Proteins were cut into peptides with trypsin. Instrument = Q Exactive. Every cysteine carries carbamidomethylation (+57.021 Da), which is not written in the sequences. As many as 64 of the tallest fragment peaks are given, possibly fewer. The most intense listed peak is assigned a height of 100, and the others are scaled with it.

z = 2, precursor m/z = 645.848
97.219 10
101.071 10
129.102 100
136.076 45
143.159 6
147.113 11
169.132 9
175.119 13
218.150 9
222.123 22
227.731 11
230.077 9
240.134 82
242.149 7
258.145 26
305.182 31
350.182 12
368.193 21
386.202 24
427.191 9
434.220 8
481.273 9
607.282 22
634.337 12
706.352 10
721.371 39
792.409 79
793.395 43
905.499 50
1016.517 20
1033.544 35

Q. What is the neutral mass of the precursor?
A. Neutral mass: 1289.681 Da; formula: (m/z − 1.00728) × 2.

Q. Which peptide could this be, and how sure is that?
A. EKQIASSIESAK - near certain, 99%

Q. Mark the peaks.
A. 129.102 y1-H2O; 240.134 b2-H2O; 792.409 y8; 905.499 y9; 721.371 y7; 1033.544 y10; 305.182 y3; 258.145 b2; 386.202 b3; 368.193 b3-H2O; 1016.517 y10-NH3; 634.337 y6; 147.113 y1; 101.071 imm. Q; 218.150 y2; 481.273 b4-H2O; 434.220 y4; 242.149 int. QI

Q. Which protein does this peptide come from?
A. ATP synthase subunit b (atpF, Q1DF98), residues 50 to 61.

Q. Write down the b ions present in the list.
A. b2 and b3.

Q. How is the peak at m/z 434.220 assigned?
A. The signal at m/z 434.220 is annotated y4: the last 4 residues (ESAK), charge 1+.